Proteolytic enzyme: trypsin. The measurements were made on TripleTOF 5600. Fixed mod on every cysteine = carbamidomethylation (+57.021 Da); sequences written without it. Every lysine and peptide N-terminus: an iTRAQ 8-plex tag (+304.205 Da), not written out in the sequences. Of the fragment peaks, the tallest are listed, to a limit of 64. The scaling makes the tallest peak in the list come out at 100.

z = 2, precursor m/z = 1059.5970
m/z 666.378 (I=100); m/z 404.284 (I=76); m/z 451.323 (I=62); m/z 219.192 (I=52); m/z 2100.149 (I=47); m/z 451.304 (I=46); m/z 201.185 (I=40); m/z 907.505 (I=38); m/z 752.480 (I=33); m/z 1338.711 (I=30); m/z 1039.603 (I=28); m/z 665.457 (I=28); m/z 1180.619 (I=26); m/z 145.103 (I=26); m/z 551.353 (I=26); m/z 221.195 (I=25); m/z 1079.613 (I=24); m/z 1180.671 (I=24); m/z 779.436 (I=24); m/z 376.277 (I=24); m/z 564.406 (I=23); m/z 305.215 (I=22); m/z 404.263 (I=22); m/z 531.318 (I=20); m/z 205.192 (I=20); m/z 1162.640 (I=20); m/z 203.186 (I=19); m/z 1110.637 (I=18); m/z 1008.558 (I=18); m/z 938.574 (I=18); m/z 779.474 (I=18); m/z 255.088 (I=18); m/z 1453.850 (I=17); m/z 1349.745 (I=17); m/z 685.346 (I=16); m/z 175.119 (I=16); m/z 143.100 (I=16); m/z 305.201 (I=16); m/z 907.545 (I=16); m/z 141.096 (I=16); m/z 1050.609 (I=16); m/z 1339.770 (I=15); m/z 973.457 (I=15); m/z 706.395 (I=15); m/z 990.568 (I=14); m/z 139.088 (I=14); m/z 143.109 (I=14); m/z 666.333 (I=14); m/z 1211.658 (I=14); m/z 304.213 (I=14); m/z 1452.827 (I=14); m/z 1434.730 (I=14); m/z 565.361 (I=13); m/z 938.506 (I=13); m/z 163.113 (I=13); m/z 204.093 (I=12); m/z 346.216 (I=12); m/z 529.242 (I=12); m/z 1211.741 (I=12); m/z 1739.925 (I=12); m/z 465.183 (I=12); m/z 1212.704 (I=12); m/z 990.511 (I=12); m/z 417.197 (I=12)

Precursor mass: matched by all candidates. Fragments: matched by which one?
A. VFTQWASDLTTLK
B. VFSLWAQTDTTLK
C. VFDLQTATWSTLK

Chosen: C (VFDLQTATWSTLK). Matched b and y ions stand at 6 for A, 7 for B and 18 for C.

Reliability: 99%
Peak labels: 305.215: whole tag, 376.277: a1, 404.284: b1, 451.323: y1, 551.353: b2, 564.406: y2, 665.457: y3, 666.378: b3, 752.480: y4, 779.474: b4, 907.505: b5, 938.574: y5, 990.568: b6-H2O, 1008.558: b6, 1039.603: y6, 1050.609: p-H2O(2+), 1079.613: b7, 1110.637: y7, 1162.640: b8-H2O, 1180.671: b8, 1211.658: y8, 1339.770: y9, 1349.745: b9-NH3, 1452.827: y10, 1453.850: y10 13C